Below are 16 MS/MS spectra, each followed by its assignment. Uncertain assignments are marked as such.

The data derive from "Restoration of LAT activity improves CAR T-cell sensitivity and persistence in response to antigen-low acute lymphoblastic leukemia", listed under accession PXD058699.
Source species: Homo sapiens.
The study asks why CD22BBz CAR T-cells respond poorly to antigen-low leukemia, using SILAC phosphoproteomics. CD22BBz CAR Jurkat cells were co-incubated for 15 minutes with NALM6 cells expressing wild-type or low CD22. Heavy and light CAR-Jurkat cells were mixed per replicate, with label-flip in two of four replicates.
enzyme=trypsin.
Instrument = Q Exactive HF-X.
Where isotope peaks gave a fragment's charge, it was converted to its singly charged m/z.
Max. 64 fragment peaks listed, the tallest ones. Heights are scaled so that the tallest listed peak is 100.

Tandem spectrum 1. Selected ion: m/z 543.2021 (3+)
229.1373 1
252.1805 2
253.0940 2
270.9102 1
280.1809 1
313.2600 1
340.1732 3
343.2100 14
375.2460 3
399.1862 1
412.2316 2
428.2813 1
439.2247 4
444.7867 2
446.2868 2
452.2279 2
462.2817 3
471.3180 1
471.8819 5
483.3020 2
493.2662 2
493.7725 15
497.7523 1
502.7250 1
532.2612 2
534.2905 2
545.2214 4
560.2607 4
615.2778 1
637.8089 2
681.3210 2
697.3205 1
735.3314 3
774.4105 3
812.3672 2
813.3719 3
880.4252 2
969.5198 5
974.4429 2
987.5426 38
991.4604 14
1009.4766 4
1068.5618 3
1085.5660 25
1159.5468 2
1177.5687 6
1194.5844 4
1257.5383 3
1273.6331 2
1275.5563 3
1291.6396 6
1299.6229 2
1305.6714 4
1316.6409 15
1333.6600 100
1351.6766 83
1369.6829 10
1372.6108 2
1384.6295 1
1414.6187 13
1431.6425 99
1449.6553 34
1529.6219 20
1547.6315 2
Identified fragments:
343.2100 y3 +PAR
412.2316 y4-H3PO4
735.3314 y6-H3PO4
340.1732 b4-H3PO4
560.2607 b6-H3PO4
697.3205 b7-H3PO4
Peptide matches:
1. RGGS[+79.9663]GYHS[+79.9663]RS[+79.9663]PAR (confidence 85%)
Formula: C56H93N24O27P3
Calculated monoisotopic mass: 1626.5855 Da
Protein: Serine/arginine repetitive matrix protein 2 (SRRM2, Q9UQ35)
Location: 1815-1827
Order taken from the database: R1-S10, P11-R13

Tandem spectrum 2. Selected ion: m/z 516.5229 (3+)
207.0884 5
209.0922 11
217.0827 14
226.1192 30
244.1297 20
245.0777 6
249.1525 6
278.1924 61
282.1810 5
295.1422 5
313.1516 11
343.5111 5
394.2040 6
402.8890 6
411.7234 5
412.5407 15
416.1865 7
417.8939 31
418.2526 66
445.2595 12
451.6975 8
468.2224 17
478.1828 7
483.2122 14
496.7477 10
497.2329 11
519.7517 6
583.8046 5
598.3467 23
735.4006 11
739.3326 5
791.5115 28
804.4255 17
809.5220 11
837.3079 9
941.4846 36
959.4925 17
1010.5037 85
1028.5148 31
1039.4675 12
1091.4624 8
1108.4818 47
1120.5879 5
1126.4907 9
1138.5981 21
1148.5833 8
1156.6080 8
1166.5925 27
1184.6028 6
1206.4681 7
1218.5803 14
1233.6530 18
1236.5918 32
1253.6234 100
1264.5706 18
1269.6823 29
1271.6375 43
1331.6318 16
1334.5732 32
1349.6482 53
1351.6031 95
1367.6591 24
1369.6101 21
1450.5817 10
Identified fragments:
478.1828 y10³⁺
244.1297 b2 +DK
249.1525 y4-H3PO4²⁺
598.3467 y5-H3PO4
735.4006 y6-H3PO4
451.6975 y7-H3PO4²⁺
1039.4675 y8-H3PO4
1206.4681 y9-H3PO4
1334.5732 y10-H3PO4
226.1192 b2-H2O
313.1516 b3-H3PO4
Peptide matches:
1. DKS[+79.9663]HS[+79.9663]HTPS[+79.9663]RR (confidence 50%)
2. DKS[+79.9663]HS[+79.9663]HT[+79.9663]PSRR (confidence 30%)
Protein: Serine/arginine repetitive matrix protein 2 (SRRM2, Q9UQ35)
Location: 470-480

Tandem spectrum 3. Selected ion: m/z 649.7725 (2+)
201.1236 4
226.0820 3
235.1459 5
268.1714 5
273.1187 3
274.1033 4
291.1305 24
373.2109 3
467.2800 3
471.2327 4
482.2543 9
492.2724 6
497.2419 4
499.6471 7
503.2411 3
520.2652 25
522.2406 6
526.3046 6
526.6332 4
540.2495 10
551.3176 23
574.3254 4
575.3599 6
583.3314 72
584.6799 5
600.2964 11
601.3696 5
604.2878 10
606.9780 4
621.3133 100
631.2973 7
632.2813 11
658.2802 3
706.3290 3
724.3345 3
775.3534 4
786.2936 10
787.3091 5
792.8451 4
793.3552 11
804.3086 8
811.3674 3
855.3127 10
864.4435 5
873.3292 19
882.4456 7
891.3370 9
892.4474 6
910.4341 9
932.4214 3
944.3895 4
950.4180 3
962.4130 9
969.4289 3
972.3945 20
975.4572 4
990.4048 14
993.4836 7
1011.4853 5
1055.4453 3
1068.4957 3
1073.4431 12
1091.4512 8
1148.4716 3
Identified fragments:
291.1305 y3 +TGN
1055.4453 y10
471.2327 b4
273.1187 y3-H2O
274.1033 y3-NH3
226.0820 b2-H2O
540.2495 b5-H3PO4
724.3345 b7-H3PO4
804.3086 b7-H2O
811.3674 b8-H3PO4
891.3370 b8-H2O
910.4341 b9-H3PO4
990.4048 b9-H2O
1011.4853 b10-H3PO4
1091.4512 b10-H2O
1068.4957 b11-H3PO4
1148.4716 b11-H2O
Peptide matches:
1. ENARS[+79.9663]PSSVTGN (confidence 95%)
Formula: C47H80N17O24P
Calculated monoisotopic mass: 1297.5300 Da
Protein: Telomeric repeat-binding factor 2-interacting protein 1 (TERF2IP, Q9NYB0)
Location: 150-161
Order taken from the database: E1-N2, A3-R4, S5-V9, T10-N12

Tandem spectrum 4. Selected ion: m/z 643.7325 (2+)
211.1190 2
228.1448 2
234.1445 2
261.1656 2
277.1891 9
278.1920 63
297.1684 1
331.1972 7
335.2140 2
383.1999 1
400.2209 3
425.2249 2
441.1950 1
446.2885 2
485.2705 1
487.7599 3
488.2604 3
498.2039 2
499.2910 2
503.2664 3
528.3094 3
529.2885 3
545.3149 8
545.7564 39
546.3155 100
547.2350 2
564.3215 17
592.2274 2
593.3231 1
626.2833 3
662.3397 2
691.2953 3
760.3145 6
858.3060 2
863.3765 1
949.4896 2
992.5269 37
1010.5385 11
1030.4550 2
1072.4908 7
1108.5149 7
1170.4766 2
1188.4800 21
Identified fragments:
234.1445 y2 +SK
331.1972 y3 +P
498.2039 y4 +S[+79.9663]
228.1448 b2 +AR
400.2209 y4-H3PO4
499.2910 y5-H3PO4
211.1190 b2-NH3
297.1684 b3-H3PO4
425.2249 b4-H3PO4
592.2274 b5-H3PO4
691.2953 b6-H3PO4
858.3060 b7-H3PO4
Peptide matches:
1. ARS[+79.9663]QS[+79.9663]VS[+79.9663]PSK (confidence 90%)
Formula: C42H78N15O25P3
Calculated monoisotopic mass: 1285.4506 Da
Protein: Splicing factor, suppressor of white-apricot homolog (SFSWAP, Q12872)
Location: 864-873
Order taken from the database: A1-R2, S3-V6, S9-K10

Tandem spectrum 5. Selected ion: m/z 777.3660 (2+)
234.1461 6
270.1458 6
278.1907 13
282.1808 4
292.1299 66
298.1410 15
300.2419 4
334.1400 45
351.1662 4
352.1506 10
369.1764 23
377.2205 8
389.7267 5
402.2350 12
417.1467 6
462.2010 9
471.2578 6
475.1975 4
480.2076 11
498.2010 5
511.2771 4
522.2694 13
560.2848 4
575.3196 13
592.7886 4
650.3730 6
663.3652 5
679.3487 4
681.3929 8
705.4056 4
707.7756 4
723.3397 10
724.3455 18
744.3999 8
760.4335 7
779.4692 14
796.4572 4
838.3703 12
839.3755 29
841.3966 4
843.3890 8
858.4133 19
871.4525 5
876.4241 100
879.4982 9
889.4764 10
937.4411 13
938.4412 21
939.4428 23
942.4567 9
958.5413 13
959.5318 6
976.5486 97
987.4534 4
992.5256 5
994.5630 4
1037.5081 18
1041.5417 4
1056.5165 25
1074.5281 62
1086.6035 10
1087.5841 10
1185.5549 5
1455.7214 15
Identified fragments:
234.1461 y2 +SK
402.2350 y4 +PA
876.4241 y8
1074.5281 y10 +PT
352.1506 b3 +STY
480.2076 b4 +Q
471.2578 y5-H3PO4
681.3929 y7-H3PO4
858.4133 y8-H2O
389.7267 y8-H3PO4²⁺
879.4982 y9-H3PO4
976.5486 y10-H3PO4
1056.5165 y10-H2O
1185.5549 y11-NH3
592.7886 y11-H2O²⁺
334.1400 b3-H2O
462.2010 b4-H2O
292.1299 int. YQ
475.1975 int. PPLS[+79.9663]
Peptide matches:
1. STYQPTPPLS[+79.9663]PASK (confidence 99%)
Formula: C66H105N16O25P
Calculated monoisotopic mass: 1552.7174 Da
Protein: Sentrin-specific protease 6 (SENP6, Q9GZR1)
Location: 212-225
Order taken from the database: S1-Y3, P5-T6, P7-S10, P11-A12, S13-K14

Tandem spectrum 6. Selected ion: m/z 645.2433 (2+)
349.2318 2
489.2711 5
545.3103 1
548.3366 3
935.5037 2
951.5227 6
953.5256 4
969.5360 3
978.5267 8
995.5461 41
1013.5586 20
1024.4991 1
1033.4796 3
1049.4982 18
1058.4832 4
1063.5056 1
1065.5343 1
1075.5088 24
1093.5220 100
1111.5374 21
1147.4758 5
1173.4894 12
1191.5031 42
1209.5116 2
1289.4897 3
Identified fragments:
545.3103 y5-H3PO4
1024.4991 y8-H3PO4
Peptide matches:
1. S[+79.9663]RS[+79.9663]RTS[+79.9663]VTR (confidence 30%)
2. S[+79.9663]RS[+79.9663]RTSVT[+79.9663]R (confidence 25%)
3. S[+79.9663]RS[+79.9663]RT[+79.9663]SVTR (confidence 20%)

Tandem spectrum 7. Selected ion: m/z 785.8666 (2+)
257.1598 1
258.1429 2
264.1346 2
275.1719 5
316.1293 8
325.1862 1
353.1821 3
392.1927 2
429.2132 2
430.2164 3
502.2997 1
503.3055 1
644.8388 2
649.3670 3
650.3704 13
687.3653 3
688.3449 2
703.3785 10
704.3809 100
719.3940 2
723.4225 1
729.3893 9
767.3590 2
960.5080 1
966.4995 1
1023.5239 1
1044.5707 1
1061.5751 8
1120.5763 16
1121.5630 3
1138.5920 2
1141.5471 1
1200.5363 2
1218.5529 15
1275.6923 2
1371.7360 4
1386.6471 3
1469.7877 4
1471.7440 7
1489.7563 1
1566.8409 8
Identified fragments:
729.3893 y7
1218.5529 y12
1386.6471 y14 +PA
353.1821 b4
966.4995 y10-H3PO4
1023.5239 y11-H3PO4
1120.5763 y12-H3PO4
1200.5363 y12-H2O
644.8388 y14-H3PO4²⁺
688.3449 y15-H3PO4²⁺
264.1346 b3-H2O
325.1862 a4
Peptide matches:
1. PSPAPGPGT[+79.9663]PTGTPTR (confidence 90%)
Formula: C64H104N19O25P
Calculated monoisotopic mass: 1569.7188 Da
Protein: TBC1 domain family member 10B (TBC1D10B, Q4KMP7)
Location: 140-155
Order taken from the database: P1-S2, P3-A4, P5-T9, P10-R16

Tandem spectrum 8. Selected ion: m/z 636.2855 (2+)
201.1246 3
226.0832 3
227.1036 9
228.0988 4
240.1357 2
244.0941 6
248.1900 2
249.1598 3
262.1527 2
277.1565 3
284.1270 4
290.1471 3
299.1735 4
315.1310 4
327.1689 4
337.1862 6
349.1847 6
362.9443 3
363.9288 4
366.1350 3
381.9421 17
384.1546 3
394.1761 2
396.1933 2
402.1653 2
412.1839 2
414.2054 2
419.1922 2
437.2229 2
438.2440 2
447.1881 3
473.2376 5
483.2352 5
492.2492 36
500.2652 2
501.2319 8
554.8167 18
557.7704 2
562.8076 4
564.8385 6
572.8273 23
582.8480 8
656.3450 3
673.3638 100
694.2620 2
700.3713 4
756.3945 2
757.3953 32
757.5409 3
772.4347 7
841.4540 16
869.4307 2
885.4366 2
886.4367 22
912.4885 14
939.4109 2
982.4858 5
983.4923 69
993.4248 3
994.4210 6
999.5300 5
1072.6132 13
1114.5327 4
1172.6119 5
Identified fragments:
262.1527 y2 +SR
349.1847 y3 +S
673.3638 y6 +PNL
337.1862 y6²⁺
772.4347 y7 +V
656.3450 y6-NH3
841.4540 y8-H3PO4
912.4885 y9-H3PO4
999.5300 y10-H3PO4
500.2652 y10-H3PO4²⁺
244.0941 b3-H2O
315.1310 b4-H2O
402.1653 b5-H3PO4
501.2319 b6-H3PO4
Peptide matches:
1. SSSAS[+79.9663]VPNLSSR (confidence 99%)
Formula: C47H83N16O23P
Calculated monoisotopic mass: 1270.5555 Da
Protein: E3 ubiquitin-protein ligase HECTD1 (HECTD1, Q9ULT8)
Location: 1529-1540
Order taken from the database: S1-S5, P7-L9, S11-R12

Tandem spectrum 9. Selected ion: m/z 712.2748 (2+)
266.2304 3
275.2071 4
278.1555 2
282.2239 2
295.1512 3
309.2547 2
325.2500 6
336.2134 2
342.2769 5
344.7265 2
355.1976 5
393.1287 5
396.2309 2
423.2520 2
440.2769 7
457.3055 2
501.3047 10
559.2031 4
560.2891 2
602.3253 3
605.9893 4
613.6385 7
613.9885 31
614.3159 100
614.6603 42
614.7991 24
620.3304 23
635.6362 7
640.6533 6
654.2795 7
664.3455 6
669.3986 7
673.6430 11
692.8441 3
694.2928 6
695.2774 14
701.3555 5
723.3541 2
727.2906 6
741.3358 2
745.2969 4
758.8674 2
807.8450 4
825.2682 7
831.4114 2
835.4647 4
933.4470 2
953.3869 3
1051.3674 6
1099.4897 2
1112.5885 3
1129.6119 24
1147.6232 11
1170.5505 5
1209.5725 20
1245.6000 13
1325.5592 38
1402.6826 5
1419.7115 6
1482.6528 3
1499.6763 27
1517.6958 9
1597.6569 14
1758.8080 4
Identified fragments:
275.2071 y2 +KK
501.3047 y4 +PE
669.3986 y6 +PA
933.4470 y8 +PS[+79.9663]
278.1555 y5-NH3²⁺
835.4647 y8-H3PO4
393.1287 b3-H3PO4
825.2682 b7-H3PO4
1051.3674 b9-H3PO4
Peptide matches:
1. S[+79.9663]RS[+79.9663]PS[+79.9663]PAPEKK (confidence 80%)

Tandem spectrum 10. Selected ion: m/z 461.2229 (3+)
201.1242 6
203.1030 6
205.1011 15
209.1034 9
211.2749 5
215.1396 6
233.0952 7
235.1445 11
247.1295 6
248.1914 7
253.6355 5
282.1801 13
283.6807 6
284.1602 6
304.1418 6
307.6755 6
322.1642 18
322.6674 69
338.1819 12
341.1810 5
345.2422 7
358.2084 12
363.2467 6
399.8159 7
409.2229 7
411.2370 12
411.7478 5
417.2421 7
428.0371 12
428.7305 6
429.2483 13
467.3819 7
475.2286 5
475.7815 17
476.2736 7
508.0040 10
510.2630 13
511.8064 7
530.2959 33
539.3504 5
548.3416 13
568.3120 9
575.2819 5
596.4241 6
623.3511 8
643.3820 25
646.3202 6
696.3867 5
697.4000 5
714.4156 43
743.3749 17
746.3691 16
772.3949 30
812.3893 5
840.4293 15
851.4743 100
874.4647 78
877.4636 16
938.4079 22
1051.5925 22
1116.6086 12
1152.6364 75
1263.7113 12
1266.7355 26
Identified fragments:
812.3893 y7
475.2286 y8²⁺ +H
575.2819 y10²⁺ +TV
233.0952 b2 +MT
358.2084 y3-H3PO4
429.2483 y4-H3PO4
530.2959 y5-H3PO4
643.3820 y6-H3PO4
714.4156 y7-H3PO4
851.4743 y8-H3PO4
475.7815 y9-H3PO4²⁺
1051.5925 y10-H3PO4
1152.6364 y11-H3PO4
205.1011 a2
338.1819 int. TVH
Peptide matches:
1. MTTVHAITAT[+79.9663]QK (confidence 85%)
2. MTTVHAIT[+79.9663]ATQK (confidence 10%)
Formula: C55H97N16O21PS
Calculated monoisotopic mass: 1380.6473 Da
Protein: Glyceraldehyde-3-phosphate dehydrogenase (GAPDH, P04406)
Location: 175-186
Order taken from the database: M1-T2, T3-V4, A6-K12

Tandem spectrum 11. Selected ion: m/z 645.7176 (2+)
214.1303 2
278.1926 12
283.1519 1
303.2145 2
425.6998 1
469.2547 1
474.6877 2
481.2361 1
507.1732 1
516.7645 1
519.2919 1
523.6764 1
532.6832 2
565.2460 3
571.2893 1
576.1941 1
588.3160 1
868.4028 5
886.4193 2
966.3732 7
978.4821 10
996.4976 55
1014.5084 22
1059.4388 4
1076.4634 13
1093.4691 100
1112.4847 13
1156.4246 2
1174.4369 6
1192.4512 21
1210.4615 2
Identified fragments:
303.2145 y2 +RK
519.2919 y4 +SE
214.1303 b2 +GR
588.3160 y5-H3PO4
283.1519 b3-H3PO4
507.1732 b5-H3PO4
523.6764 b9-H3PO4²⁺
Peptide matches:
1. GRS[+79.9663]GS[+79.9663]S[+79.9663]SERK (confidence 80%)
2. GRS[+79.9663]GS[+79.9663]SS[+79.9663]ERK (confidence 10%)
Protein: Serine/arginine repetitive matrix protein 2 (SRRM2, Q9UQ35)
Location: 722-731

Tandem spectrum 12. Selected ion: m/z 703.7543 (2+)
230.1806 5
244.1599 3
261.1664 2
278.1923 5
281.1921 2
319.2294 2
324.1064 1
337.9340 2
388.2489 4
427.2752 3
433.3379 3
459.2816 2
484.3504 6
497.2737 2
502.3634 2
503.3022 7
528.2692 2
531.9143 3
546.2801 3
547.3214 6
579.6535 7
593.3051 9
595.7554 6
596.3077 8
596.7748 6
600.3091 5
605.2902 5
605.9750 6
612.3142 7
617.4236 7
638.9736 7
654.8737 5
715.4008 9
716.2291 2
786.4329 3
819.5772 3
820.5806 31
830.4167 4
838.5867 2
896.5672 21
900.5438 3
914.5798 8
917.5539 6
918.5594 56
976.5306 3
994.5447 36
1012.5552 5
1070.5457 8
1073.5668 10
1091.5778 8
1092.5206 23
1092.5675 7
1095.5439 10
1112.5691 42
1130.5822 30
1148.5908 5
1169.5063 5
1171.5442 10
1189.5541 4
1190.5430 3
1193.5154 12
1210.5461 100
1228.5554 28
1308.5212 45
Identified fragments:
593.3051 y5
324.1064 b2 +S[+79.9663]R
716.2291 b5-H3PO4
Peptide matches:
1. S[+79.9663]RS[+79.9663]RS[+79.9663]PAYSR (confidence 50%)

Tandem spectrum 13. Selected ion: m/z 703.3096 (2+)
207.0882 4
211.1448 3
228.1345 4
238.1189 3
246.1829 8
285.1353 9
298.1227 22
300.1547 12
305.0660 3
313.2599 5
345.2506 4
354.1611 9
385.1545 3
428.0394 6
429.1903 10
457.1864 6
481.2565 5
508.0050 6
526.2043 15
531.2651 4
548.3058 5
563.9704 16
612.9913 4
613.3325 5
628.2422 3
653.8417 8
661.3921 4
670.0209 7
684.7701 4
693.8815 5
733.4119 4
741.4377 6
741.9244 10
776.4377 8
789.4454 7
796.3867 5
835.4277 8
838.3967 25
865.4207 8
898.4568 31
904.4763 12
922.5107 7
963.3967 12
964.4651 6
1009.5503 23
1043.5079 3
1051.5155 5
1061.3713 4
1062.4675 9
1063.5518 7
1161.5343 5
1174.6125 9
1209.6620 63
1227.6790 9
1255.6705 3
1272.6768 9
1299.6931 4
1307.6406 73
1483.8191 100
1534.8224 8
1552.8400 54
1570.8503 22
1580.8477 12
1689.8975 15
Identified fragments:
548.3058 y6
661.3921 y7 +I
789.4454 y9 +GA
904.4763 y10 +D
1051.5155 y11 +M[+15.9949]
Peptide matches:
1. S[+79.9663]SVM[+15.9949]DGAIASGVSK selected as M+1 (confidence 55%)
2. SS[+79.9663]VM[+15.9949]DGAIASGVSK selected as M+1 (confidence 15%)

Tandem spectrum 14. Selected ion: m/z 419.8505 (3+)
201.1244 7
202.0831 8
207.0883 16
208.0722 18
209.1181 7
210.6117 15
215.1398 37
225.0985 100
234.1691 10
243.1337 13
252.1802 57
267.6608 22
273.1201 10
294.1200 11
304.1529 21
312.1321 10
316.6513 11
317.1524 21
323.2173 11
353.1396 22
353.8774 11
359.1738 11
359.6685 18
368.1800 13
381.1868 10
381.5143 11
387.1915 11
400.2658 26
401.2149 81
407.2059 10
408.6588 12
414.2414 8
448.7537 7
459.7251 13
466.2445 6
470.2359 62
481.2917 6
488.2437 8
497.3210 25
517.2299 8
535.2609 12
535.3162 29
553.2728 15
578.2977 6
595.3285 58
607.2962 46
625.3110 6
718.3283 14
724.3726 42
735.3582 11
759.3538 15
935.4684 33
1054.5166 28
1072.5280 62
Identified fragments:
401.2149 y3 +PER
353.1396 y5²⁺ +HS[+79.9663]
517.2299 y8²⁺ +SIQ
225.0985 b2 +SH
312.1321 b3 +S
553.2728 b5 +IQ
470.2359 y4-H3PO4
607.2962 y5-H3PO4
304.1529 y5-H3PO4²⁺
735.3582 y6-H3PO4
368.1800 y6-H3PO4²⁺
408.6588 y6-NH3²⁺
935.4684 y8-H3PO4
1072.5280 y9-H3PO4
207.0883 b2-H2O
294.1200 b3-H2O
407.2059 b4-H2O
535.2609 b5-H2O
759.3538 b7-H3PO4
387.1915 precursor-H3PO4³⁺
201.1244 int. SI
466.2445 int. HSIQ
Peptide matches:
1. SHSIQHS[+79.9663]PER (confidence 99%)
Formula: C48H77N18O20P
Calculated monoisotopic mass: 1256.5299 Da
Protein: Bcl-2-associated transcription factor 1 (BCLAF1, Q9NYF8)
Location: 262-271
Order taken from the database: S1-H2, I4-Q5, H6-S7, P8-R10

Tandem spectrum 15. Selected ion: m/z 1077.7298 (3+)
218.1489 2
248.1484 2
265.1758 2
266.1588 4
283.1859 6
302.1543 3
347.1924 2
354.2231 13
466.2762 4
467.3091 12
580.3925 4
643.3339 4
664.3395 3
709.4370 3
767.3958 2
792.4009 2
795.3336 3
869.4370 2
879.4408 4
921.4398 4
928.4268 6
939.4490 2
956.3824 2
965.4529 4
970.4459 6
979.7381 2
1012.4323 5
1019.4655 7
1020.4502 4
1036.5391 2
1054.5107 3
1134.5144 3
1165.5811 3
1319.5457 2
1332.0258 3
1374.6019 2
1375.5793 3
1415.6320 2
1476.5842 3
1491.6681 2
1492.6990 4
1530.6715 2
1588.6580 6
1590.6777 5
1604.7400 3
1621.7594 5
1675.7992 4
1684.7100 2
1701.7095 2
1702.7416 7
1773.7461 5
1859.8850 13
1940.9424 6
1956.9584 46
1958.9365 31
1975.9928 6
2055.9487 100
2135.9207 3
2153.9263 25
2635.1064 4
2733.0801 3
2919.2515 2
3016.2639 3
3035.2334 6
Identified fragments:
218.1489 y2 +AK
347.1924 y3 +E
767.3958 y6 +EYK
302.1543 b3 +GLM
643.3339 b7
869.4370 b9 +PE
1054.5107 b11 +GQ
965.4529 y8-H3PO4
1415.6320 b14-H3PO4
1530.6715 b15-H3PO4
Peptide matches:
1. GLMAGGRPEGQYS[+79.9663]EDEDT[+79.9663]DT[+79.9663]DEYKEAK (confidence 80%)

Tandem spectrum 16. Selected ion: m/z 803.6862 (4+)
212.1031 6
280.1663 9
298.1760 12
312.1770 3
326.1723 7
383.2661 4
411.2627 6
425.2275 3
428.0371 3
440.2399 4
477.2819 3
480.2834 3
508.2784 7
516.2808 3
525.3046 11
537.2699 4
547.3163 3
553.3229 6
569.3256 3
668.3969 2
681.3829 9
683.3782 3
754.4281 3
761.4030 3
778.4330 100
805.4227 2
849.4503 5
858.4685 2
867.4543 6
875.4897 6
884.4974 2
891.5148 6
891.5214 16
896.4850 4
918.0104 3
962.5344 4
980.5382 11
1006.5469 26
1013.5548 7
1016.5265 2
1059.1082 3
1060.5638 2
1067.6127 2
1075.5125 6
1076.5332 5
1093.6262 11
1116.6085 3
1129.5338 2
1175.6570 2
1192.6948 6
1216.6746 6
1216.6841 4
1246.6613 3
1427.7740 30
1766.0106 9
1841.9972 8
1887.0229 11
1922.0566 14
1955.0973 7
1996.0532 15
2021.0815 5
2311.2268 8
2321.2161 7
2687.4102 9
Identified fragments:
312.1770 y2 +HR
440.2399 y3 +Q
553.3229 y4 +L
681.3829 y5 +Q
778.4330 y6 +P
891.5148 y7 +L
1006.5469 y8 +D
1216.6841 y10 +PL
1427.7740 y12 +PN
1766.0106 y15 +PLK
1116.6085 y19²⁺
1216.6746 y21²⁺ +SI
2687.4102 y24 +PTG
896.4850 y24³⁺
298.1760 b3 +PSL
411.2627 b4 +L
525.3046 b5 +N
867.4543 b9
980.5382 b10 +I
1093.6262 b11 +L
1192.6948 b12 +V
1996.0532 b19
2321.2161 b22 +PLD
761.4030 y6-NH3
918.0104 y16-H3PO4²⁺
1922.0566 y17-H3PO4
1067.6127 y19-H3PO4²⁺
280.1663 b3-H2O
508.2784 b5-NH3
849.4503 b9-H2O
962.5344 b10-H2O
1175.6570 b12-NH3
383.2661 a4
212.1031 int. NP
326.1723 int. PLD
537.2699 int. PNPLD
Peptide matches:
1. PSLLNPTGSILVSS[+79.9663]PLKPNPLDLPQLQHR (confidence 95%)
Formula: C141H236N39O44P
Calculated monoisotopic mass: 3210.7166 Da
Protein: Nuclear receptor corepressor 1 (NCOR1, O75376)
Location: 905-933
Order taken from the database: P1-L3, P6-G8, S13-S14, P15-K17, P18-N19, P20-L21, H28-R29